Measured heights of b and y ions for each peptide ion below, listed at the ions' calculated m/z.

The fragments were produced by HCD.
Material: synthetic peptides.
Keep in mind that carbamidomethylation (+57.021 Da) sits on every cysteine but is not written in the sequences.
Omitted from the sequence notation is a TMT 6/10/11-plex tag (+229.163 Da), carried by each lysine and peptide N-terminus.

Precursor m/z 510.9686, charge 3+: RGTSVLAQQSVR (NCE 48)
175.12	100	y1
193.64	10	b1(2+)
222.15	3	b2(2+)
272.67	4	b3(2+)
274.19	11	y2
316.19	43	b4(2+)
361.22	28	y3
365.72	33	b5(2+)
386.27	11	b1
422.27	43	b6(2+)
443.29	1	b2
457.78	28	b7(2+)
489.28	25	y4
521.81	14	b8(2+)
544.34	5	b3
585.84	3	b9(2+)
617.34	18	y5
631.37	20	b4
688.37	43	y6
730.44	23	b5
801.46	13	y7
843.52	9	b6
900.53	2	y8
914.56	7	b7
1042.62	2	b8

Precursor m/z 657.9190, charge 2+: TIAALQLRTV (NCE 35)
219.13	14	y2
331.22	71	b1
444.30	29	b2
515.34	43	b3
548.86	57	b8(2+)
586.38	100	b4
599.38	14	b9(2+)
699.46	57	b5
800.50	29	y7
827.52	57	b6
871.54	43	y8
984.62	43	y9

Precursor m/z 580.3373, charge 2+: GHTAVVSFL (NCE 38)
132.10	3	y1
279.17	18	y2
287.19	1	b1
298.67	100	b4(2+)
348.21	63	b5(2+)
366.20	2	y3
397.74	8	b6(2+)
424.25	11	b2
441.26	8	b7(2+)
525.30	10	b3
596.34	44	b4
695.40	32	b5
794.47	10	b6
881.50	4	b7

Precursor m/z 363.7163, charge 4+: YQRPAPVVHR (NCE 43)
156.59	10	y2(2+)
175.12	100	y1
312.18	44	y2
339.20	75	b3(2+)
339.71	23	y6(2+)
387.73	29	b4(2+)
388.23	10	y7(2+)
393.23	49	b1
411.25	26	y3
423.25	16	b5(2+)
471.77	2	b6(2+)
510.31	5	y4
521.29	28	b2
677.39	2	b3

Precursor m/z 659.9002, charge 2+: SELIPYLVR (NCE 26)
175.12	80	y1
274.19	3	y2
317.20	17	b1
387.27	4	y3
446.24	37	b2
559.33	29	b3
647.39	46	y5
672.41	100	b4
760.47	15	y6
873.56	33	y7
932.53	26	b6
1002.60	14	y8
1045.61	32	b7
1144.68	37	b8

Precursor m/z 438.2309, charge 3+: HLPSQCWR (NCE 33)
175.12	8	y1
184.12	7	b1(2+)
240.66	3	b2(2+)
289.19	3	b3(2+)
332.70	3	b4(2+)
361.20	7	y2
367.23	100	b1
417.19	30	y6(2+)
480.31	48	b2
521.23	15	y3
649.29	14	y4
664.40	1	b4
736.32	29	y5
833.37	16	y6

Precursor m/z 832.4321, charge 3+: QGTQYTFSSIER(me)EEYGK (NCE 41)
120.08	65	Imm-F
358.23	100	b1
376.28	43	y1
415.25	41	b2
433.30	78	y2
512.78	29	y6(2+)
516.30	52	b3
577.31	5	y7(2+)
596.36	68	y3
633.85	6	y8(2+)
644.36	93	b4
677.36	8	y9(2+)
720.88	9	y10(2+)
725.40	39	y4
794.41	5	y11(2+)
807.42	49	b5
844.94	5	y12(2+)
854.45	39	y5
908.47	42	b6
926.47	7	y13(2+)
1055.54	14	b7
1069.53	16	y16(2+)
1142.57	12	b8
1229.60	17	b9
1688.87	8	y12

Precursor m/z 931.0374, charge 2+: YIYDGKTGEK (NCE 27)
376.28	25	y1
393.23	24	b1
506.32	22	b2
539.34	100	y6(2+)
562.34	10	y3
663.39	9	y4
669.38	7	b3
678.38	7	y8(2+)
734.92	15	y9(2+)
784.41	75	b4
1077.67	71	y6
1192.69	9	y7
1355.76	13	y8
1356.76	8	b8
1468.84	7	y9
1485.80	8	b9

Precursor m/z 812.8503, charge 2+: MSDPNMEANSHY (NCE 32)
319.14	32	y2
361.21	8	b1
406.17	12	y3
448.24	5	b2
520.22	7	y4
563.27	100	b3
591.25	9	y5
660.32	3	b4
720.29	3	y6
722.31	7	b11(2+)
774.37	45	b5
851.34	2	y7
905.41	19	b6
1034.45	42	b7
1062.43	21	y9
1105.49	24	b8
1219.53	31	b9
1264.49	2	y11
1306.56	32	b10